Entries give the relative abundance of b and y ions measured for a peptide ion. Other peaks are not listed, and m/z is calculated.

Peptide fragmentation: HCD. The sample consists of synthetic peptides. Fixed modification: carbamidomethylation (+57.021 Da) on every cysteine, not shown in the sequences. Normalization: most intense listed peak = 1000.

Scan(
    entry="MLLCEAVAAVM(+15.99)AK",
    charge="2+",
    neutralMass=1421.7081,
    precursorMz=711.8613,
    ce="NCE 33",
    peakList={147.113: (1000, "y1"), 245.132: (917, "b2"), 358.216: (267, "b3"), 365.185: (424, "y3"), 464.254: (276, "y4"), 535.291: (478, "y5"), 606.328: (768, "y6"), 705.396: (452, "y7"), 776.433: (359, "y8"), 905.476: (390, "y9"), 1058.537: (462, "b10")}
)

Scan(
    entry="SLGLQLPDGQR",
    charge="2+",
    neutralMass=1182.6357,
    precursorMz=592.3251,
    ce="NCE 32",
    peakList={175.119: (656, "y1"), 201.123: (372, "b2"), 258.145: (601, "b3"), 286.643: (23, "y5^2"), 303.178: (5, "y2"), 343.185: (35, "y6^2"), 360.199: (380, "y3"), 407.214: (70, "y7^2"), 475.226: (43, "y4"), 492.267: (33, "y9^2"), 499.287: (46, "b5"), 572.279: (1000, "y5"), 612.372: (40, "b6"), 685.363: (414, "y6"), 813.421: (489, "y7"), 926.505: (48, "y8"), 983.527: (324, "y9"), 1009.531: (8, "b10")}
)

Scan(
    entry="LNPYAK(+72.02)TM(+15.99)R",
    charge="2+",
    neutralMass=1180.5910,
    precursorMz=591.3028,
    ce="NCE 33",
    peakList={175.119: (104, "y1"), 228.134: (307, "b2"), 312.163: (10, "y4^2"), 322.154: (26, "y2"), 325.187: (14, "b3"), 347.681: (10, "y5^2"), 423.202: (132, "y3"), 429.213: (57, "y6^2"), 477.739: (1000, "y7^2"), 488.250: (9, "b4"), 534.761: (29, "y8^2"), 623.318: (192, "y4"), 694.355: (623, "y5"), 857.419: (379, "y6"), 954.471: (605, "y7"), 1068.514: (17, "y8")}
)

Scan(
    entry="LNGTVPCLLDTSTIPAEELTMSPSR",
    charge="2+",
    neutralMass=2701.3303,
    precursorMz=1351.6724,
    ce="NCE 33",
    peakList={175.119: (98, "y1"), 446.236: (78, "y4"), 920.451: (85, "y8"), 1217.583: (1000, "y11"), 1330.667: (70, "y12"), 1431.715: (164, "y13"), 1518.747: (177, "y14"), 1619.795: (260, "y15"), 1734.821: (239, "y16"), 1847.906: (122, "y17")}
)